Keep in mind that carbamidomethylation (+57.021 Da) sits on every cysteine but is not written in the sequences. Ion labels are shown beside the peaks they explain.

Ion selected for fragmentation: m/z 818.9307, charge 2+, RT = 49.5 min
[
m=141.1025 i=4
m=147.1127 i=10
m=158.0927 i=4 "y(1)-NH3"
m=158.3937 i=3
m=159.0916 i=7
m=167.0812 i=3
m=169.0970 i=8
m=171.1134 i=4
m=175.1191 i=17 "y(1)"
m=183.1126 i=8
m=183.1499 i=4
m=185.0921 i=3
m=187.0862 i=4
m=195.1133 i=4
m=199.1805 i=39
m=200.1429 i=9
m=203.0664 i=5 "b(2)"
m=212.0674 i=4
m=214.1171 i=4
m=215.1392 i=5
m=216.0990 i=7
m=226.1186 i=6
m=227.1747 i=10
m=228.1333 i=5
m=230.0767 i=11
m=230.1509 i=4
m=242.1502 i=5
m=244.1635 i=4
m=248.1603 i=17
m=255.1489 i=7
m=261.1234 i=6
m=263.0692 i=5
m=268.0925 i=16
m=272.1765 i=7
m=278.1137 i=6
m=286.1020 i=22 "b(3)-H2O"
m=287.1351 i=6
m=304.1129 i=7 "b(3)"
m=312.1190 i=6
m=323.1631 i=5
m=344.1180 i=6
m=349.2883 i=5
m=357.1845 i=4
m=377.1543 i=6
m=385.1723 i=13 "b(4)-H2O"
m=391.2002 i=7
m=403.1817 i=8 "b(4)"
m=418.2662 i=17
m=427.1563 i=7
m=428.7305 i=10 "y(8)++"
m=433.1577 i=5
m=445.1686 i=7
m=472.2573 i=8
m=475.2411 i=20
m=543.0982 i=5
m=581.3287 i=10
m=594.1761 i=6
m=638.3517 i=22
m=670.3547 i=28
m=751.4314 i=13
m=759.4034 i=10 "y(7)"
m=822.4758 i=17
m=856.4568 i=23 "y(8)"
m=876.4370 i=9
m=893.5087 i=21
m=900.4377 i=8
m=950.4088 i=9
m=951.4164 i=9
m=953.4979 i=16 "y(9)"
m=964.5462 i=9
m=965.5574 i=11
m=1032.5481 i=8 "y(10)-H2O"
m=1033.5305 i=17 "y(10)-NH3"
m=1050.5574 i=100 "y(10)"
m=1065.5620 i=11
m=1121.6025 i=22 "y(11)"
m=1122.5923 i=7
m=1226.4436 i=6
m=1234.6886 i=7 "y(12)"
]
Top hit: DSTVLAPPPPITTGDR
How sure: very strong
Alternatives: none
PTMs: none | Precursor error: +0.0 ppm | Explained intensity: 35% | Source protein: Mannan endo-1,6-alpha-mannosidase (MMYC01_204185, A0A175W671) | Location: 425-440 | Protein's organism: Madurella mycetomatis | Order not shown by the fragments: D1-S2, P10-D15

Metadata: This sample is of Madurella mycetomatis origin. Conditions of this sample: strain: MM55; material: mycelia; treatment: iron limitation; time: 7 days; medium: iron-deplete yeast nitrogen base with glucose and glutamine, pH 6.5; extract: SDS lysate, FASP tryptic digest. Proteolysis: trypsin. The spectra come from Q Exactive, and fragmentation was by HCD.